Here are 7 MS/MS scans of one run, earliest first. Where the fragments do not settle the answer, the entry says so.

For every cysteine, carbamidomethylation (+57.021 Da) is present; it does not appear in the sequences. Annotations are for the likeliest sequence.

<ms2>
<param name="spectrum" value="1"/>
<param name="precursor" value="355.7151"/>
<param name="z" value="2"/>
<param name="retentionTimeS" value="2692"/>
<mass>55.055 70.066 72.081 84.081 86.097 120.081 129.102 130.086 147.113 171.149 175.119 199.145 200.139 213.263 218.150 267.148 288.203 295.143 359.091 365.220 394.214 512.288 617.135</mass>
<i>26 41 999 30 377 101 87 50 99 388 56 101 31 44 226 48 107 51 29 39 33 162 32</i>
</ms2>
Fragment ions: none made
Best candidate: no confident match
Observed mass: 709.416 Da

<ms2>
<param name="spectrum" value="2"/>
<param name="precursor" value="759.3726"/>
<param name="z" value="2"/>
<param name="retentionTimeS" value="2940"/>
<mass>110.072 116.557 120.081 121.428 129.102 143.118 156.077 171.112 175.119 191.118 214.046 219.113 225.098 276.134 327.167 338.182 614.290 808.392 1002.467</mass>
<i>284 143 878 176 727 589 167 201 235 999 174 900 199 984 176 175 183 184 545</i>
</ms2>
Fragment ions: none made
Best candidate: none found
Observed mass: 1516.731 Da

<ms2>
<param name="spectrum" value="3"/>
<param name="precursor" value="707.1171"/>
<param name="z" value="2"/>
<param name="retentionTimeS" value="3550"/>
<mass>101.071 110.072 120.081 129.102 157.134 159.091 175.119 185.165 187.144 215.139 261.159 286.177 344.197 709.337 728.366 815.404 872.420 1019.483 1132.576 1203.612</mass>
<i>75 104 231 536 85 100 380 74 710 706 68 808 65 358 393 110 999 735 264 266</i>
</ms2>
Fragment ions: none made
Best candidate: no confident match
Observed mass: 1412.220 Da

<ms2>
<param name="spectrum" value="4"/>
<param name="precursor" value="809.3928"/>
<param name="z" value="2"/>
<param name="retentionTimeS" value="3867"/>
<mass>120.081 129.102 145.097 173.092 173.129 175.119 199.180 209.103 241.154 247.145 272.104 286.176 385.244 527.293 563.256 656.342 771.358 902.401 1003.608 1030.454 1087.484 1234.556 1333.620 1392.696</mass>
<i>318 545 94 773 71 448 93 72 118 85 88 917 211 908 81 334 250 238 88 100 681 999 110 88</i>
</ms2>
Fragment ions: none made
Best candidate: unknown
Observed mass: 1616.771 Da
Seems to contain ions of: TALVFGQMDEPPGTR, 2+, precursor 809.90. Ions: b2 173.092, y1 175.119, b3 286.176, b4 385.244, y5 527.293, y7 771.358, y8 902.401, y10 1087.484, y11 1234.556, y12 1333.620

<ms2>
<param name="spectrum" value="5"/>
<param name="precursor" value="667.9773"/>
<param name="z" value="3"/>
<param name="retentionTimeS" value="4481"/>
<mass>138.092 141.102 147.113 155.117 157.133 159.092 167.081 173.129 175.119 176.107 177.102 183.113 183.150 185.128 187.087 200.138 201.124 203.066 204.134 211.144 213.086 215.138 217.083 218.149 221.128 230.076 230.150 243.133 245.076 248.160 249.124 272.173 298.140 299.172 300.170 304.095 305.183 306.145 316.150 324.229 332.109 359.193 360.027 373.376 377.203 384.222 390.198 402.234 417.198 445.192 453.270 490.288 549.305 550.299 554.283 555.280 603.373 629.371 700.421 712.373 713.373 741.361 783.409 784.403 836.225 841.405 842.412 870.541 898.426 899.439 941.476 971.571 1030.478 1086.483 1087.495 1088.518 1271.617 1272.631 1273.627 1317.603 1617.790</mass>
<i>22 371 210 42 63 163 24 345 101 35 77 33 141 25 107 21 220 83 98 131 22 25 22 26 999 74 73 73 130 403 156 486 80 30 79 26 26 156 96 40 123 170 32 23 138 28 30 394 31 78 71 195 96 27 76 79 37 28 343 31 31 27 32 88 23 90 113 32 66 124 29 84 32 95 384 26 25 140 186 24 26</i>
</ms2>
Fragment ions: none made
Best candidate: unknown
Observed mass: 2000.910 Da
Seems to contain ions of: TFGMDAYFPSAK, 2+, precursor 667.81. Ions: y1 147.113, y2 218.149, b2 249.124, y3 305.183, b3 306.145, y4 402.234, y5 549.305, y7 783.409, y8 898.426

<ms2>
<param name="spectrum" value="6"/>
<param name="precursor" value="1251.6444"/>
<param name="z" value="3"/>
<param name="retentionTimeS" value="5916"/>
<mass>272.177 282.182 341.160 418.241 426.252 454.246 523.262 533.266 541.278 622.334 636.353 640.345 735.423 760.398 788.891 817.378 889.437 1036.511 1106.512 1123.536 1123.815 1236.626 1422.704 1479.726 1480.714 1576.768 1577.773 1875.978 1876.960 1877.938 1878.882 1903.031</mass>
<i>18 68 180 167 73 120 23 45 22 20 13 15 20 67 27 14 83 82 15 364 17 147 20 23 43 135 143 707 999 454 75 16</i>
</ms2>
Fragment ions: none made
Best candidate: no confident match
Observed mass: 3751.911 Da

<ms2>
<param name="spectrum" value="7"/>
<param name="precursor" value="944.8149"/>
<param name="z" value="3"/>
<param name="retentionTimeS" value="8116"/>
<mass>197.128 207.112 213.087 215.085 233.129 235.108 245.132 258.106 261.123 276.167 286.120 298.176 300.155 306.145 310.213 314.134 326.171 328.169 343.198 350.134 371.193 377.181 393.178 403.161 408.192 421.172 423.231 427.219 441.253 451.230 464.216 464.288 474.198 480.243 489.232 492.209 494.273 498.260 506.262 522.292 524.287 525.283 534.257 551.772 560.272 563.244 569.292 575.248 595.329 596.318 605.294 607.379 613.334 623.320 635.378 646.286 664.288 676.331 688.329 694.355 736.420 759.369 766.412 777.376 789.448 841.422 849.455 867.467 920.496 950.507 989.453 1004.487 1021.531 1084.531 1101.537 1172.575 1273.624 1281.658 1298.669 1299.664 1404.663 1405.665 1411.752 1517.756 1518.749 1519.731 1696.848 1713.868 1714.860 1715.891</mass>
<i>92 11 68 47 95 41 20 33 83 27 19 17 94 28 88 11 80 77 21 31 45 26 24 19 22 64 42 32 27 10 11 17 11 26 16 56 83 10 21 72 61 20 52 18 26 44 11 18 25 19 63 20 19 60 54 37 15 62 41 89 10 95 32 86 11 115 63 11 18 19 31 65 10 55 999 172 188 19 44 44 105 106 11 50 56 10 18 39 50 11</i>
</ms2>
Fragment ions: none made
Best candidate: no peptide assigned
Observed mass: 2831.423 Da

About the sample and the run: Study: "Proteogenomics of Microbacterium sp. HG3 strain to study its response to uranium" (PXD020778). The analysed material came from Microbacterium sp. Proteins were digested with trypsin. Tandem mass spectra were obtained on Q Exactive HF.